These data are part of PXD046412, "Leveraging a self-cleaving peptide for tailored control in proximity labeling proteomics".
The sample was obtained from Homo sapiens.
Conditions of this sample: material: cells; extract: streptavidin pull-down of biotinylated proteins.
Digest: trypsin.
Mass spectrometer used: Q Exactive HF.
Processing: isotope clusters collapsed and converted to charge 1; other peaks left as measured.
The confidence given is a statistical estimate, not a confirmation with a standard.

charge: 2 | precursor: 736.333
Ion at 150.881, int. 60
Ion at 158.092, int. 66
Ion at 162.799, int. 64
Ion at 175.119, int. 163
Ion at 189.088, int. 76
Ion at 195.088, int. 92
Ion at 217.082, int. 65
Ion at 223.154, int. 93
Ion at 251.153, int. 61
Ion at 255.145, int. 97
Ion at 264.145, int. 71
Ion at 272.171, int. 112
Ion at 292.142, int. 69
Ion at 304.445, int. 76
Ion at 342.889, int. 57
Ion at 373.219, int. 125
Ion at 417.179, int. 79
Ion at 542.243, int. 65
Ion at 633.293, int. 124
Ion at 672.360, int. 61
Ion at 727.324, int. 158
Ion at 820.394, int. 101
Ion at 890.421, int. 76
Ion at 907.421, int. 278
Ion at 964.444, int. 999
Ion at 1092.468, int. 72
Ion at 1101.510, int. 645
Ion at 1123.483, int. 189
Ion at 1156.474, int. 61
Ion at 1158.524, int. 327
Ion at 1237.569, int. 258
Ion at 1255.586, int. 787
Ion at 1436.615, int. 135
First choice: DTPGHGSGW(kyn)AETPR, 0.85
Modifications: oxidation to kynurenine on W9
Chemical formula: C61H90N20O23
Share of listed intensity explained: 78%
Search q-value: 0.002
Precursor neutral mass: 1470.651 Da
Residues the ladder does not order: D1-T2, G8-E11
Fragment matches: {"y1-NH3": 158.092, "y1": 175.119, "a2": 189.088, "internal-GH": 195.088, "b2": 217.082, "y2-NH3": 255.145, "y2": 272.171, "internal-PGH": 292.142, "y3": 373.219, "y10-H2O(2+)": 542.243, "precursor-H2O(2+)": 727.324, "y7": 820.394, "y8": 907.421, "y9": 964.444, "y10": 1101.510, "y11": 1158.524, "y12-H2O": 1237.569, "y12": 1255.586}